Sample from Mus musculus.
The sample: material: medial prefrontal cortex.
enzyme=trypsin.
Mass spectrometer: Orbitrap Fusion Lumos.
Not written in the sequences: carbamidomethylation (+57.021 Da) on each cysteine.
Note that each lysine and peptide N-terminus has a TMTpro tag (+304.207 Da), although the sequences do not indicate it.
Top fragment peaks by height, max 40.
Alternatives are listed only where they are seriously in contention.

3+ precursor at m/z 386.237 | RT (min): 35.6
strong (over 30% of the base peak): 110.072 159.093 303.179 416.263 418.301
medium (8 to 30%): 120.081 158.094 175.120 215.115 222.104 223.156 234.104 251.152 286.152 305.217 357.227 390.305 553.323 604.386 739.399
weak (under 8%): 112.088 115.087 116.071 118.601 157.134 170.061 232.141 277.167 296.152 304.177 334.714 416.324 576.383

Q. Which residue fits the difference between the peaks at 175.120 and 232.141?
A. For a gap of 57.021, the match is glycine (G), with residue mass 57.021.

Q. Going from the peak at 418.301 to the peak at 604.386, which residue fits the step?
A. The separation is 186.085, consistent with tryptophan (W) at residue mass 186.079.

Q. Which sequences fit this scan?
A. LWHLAGR
Chance of being right: 99%

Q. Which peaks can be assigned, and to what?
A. 110.072 is immonium H, 112.088 is immonium R-NH3, 158.094 is y1-NH3, 159.093 is immonium W, 175.120 is y1, 215.115 is y2-NH3, 223.156 is HL-CO internal, 232.141 is y2, 251.152 is HL internal, 277.167 is y5^2+, 286.152 is y3-NH3, 303.179 is y3, 305.217 is cleaved tag, 390.305 is a1, 416.263 is y4, 418.301 is b1, 553.323 is y5, 576.383 is a2, 604.386 is b2, 739.399 is y6

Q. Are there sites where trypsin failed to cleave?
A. Missed sites: 0.

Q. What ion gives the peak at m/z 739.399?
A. m/z 739.399: y6, the last 6 residues (WHLAGR), charge 1+.